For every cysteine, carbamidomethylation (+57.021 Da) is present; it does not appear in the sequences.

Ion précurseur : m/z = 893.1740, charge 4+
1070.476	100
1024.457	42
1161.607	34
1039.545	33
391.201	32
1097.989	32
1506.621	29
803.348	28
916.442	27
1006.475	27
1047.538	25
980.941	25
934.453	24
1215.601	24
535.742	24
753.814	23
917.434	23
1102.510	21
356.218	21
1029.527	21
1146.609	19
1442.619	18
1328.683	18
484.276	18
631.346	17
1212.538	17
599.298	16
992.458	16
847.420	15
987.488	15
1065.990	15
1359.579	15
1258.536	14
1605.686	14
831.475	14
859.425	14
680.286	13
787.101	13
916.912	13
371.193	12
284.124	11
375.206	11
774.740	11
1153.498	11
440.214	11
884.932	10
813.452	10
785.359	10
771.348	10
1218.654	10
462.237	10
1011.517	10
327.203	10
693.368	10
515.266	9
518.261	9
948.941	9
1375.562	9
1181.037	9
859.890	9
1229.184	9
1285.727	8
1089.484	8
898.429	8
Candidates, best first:
- IELQFSESLVTQFSGANLVM[Oxidation]TGMPGMADHAPM[Oxidation]K	0.98
PTMs: oxidation on M20 and oxidation on M32; Molecular formula: C154H245N39O50S4; Calculated mass: 3568.6710 Da; Error: -1.2 ppm; Intensity explained: 68%; Bond coverage: 21 of 32; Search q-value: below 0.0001; Source protein: Copper homeostasis periplasmic binding protein CopC (copC, Q0JZ59); Taxon: Cupriavidus necator
Assignments: y3 at 391.201 | y4 at 462.237 | y5 at 599.298 | y7 at 785.359 | y10 at 1070.476 | y10++ at 535.742 | y12 at 1258.536 | y13 at 1359.579 | y14 at 1506.621 | y14++ at 753.814 | y15 at 1605.686 | y15++ at 803.348 | y16++ at 859.890 | y17++ at 916.912 | y19++ at 980.941 | y20++ at 1024.457 | y21++ at 1097.989 | y23++ at 1212.538 | b3 at 356.218 | b4 at 484.276 | b5 at 631.346 | b7 at 847.420 | b8 at 934.453 | b9 at 1047.538 | b10 at 1146.609 | y3-CH4SO at 327.203 | y10-CH4SO at 1006.475 | y14-CH4SO at 1442.619 | y15-CH4SO++ at 771.348 | y19-CH4SO++ at 948.941 | y20-CH4SO++ at 992.458 | y21-CH4SO++ at 1065.990 | y21-NH3++ at 1089.484 | y22-NH3++ at 1153.498 | b8-H2O at 916.442 | b9-H2O at 1029.527 | ELQ internal at 371.193 | ELQF internal at 518.261

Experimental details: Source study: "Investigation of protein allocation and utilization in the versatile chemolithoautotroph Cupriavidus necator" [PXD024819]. The analysed material came from Cupriavidus necator H16. Experimental condition: strain: H16 (DSM 428); genome: GCA_000009285.2; material: whole cells; setting: chemostat steady state; medium: minimal medium, ammonium limitation (fructose carbon source); dilution rate: 0.20 per hour. The proteins were cleaved with trypsin. Run on Q Exactive HF, fragmented with HCD.